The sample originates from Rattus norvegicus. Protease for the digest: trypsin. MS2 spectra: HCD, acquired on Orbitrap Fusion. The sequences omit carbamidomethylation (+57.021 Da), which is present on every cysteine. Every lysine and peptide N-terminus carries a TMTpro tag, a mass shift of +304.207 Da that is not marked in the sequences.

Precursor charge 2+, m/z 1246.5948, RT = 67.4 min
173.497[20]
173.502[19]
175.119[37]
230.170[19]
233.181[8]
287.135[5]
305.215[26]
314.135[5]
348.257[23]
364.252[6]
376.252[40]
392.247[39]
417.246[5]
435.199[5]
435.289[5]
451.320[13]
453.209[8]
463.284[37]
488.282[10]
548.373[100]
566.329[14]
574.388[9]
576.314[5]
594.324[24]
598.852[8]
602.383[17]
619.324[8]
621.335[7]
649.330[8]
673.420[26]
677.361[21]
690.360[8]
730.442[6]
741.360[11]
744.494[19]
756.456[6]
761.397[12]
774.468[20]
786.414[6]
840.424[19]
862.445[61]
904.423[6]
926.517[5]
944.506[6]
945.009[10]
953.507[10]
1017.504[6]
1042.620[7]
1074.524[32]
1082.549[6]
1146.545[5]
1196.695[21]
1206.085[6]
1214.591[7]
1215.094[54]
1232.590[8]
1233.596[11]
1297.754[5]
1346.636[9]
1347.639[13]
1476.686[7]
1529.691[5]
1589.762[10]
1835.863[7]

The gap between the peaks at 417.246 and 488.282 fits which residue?
A difference of 71.036 is observed; it matches alanine (A), residue mass 71.037.

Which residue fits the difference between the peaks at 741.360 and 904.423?
Delta = 163.063; match: tyrosine (Y) (residue mass 163.063).

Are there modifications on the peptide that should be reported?
Yes, list oxidation on M4.

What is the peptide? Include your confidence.
* ASMM[Oxidation]YLENGTPDTAAMALER, almost certain

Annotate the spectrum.
175.12	y1
417.25	y3
488.28	y4
619.32	y5
690.36	y6
761.40	y7
862.45	y8
1074.52	y10
1232.59	y12
1346.64	y13
376.25	b1
463.28	b2
594.32	b3
741.36	b4
904.42	b5
1017.50	b6
1146.55	b7
287.14	y2-NH3
1214.59	y12-H2O
576.31	b3-H2O
677.36	b4-CH4SO
840.42	b5-CH4SO
953.51	b6-CH4SO
1082.55	b7-CH4SO
348.26	a1
435.29	a2
566.33	a3
314.14	internal TPD
305.22	intact tag
1233.60	y12 isotope
1347.64	y13 isotope

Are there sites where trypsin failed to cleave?
No.

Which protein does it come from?
Gamma-soluble NSF attachment protein (Napg, A6IXL2), residues 101 to 120 (other genes whose proteins hold it: 1).

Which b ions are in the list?
b1, b2, b3, b4, b5, b6 and b7.

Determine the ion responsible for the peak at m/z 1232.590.
The peak at m/z 1232.590 is y12: the last 12 residues (GTPDTAAMALER), charge 1+.